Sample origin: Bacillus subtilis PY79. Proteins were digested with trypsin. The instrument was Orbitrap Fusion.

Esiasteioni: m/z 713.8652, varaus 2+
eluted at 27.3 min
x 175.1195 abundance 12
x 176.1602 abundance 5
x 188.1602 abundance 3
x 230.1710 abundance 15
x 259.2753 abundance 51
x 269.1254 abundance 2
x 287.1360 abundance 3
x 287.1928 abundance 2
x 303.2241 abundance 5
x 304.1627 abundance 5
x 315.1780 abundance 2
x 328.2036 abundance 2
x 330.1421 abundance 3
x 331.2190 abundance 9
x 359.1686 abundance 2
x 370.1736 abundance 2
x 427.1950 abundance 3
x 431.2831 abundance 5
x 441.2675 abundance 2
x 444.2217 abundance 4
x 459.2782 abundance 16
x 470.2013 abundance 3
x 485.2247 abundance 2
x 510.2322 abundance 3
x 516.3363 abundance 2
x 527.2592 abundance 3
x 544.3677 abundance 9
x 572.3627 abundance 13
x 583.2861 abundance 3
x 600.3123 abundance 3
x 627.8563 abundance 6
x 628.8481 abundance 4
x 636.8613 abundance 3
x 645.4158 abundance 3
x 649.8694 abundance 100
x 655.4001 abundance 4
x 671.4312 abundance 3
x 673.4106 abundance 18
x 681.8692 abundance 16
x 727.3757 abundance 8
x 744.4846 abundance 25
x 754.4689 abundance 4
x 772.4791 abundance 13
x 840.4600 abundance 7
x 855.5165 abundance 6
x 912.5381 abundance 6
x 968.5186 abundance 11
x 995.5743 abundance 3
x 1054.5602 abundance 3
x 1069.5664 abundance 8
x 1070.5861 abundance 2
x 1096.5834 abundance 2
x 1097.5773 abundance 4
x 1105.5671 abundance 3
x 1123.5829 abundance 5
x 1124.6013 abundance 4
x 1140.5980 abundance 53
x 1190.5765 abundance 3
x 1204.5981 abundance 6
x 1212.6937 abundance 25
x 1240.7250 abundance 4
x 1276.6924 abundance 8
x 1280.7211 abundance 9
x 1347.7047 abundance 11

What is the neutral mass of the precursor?
Evaluating 2 × (m/z − 1.00728) gives 1425.716 Da.

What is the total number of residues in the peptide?
10 residues long.

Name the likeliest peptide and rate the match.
{"(tmt)-TQITVM(ox)GM(ox)ER": "very high"}

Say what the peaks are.
ion	m/z
a5	744.4846
b4	673.4106
b2	459.2782
parent-CH4SO²⁺	681.8692
tag ion	230.1710
b5	772.4791
b3	572.3627
y1	175.1195
b1	331.2190
a3	544.3677
b7-CH4SO	912.5381
b6-CH4SO	855.5165
a2	431.2831
a1	303.2241
y2	304.1627
b8	1123.5829
b5-H2O	754.4689
b4-H2O	655.4001
y4-CH4SO	444.2217
a4	645.4158
b8-H2O	1105.5671
y2-NH3	287.1360
b2-H2O	441.2675

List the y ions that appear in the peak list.
y1 and y2.

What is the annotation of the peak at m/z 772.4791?
m/z 772.4791, ion b5, the first 5 residues (TQITV), charge 1+.

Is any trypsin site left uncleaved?
No missed cleavages.